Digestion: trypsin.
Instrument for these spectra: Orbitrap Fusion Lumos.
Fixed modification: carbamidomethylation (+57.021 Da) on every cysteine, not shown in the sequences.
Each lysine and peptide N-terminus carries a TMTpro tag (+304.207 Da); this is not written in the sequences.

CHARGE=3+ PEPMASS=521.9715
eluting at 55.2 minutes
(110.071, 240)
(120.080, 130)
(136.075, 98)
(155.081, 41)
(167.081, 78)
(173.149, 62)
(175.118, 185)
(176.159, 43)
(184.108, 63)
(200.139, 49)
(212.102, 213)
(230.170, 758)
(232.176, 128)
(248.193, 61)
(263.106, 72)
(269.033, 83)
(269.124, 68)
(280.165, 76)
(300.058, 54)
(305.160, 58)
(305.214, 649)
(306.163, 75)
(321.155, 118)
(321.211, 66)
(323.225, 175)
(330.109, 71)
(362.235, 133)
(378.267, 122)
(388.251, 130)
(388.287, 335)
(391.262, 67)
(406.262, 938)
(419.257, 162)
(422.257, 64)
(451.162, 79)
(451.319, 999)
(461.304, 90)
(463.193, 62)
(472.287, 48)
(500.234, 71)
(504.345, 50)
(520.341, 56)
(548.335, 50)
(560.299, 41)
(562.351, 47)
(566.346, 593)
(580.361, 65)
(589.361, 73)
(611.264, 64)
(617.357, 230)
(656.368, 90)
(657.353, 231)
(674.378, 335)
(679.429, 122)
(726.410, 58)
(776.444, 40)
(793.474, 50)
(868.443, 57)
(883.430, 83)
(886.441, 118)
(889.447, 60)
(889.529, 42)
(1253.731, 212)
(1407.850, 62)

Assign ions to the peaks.
y1 at 451.32, y2 at 566.35, y3 at 679.43, y4 at 793.47, b1 at 406.26, b3 at 617.36, b4 at 674.38, y2-18 at 548.34, y4-17 at 776.44, b4-18 at 656.37, b4-17 at 657.35, b6-17 at 868.44, a1 at 378.27, a3 at 589.36, int(PNG) at 269.12, cleaved tag at 305.21

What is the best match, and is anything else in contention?
TPNGPNIDK, probability 0.99

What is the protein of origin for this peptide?
Heat shock protein 105 kDa (Hsph1, Q61699), residues 816 to 824.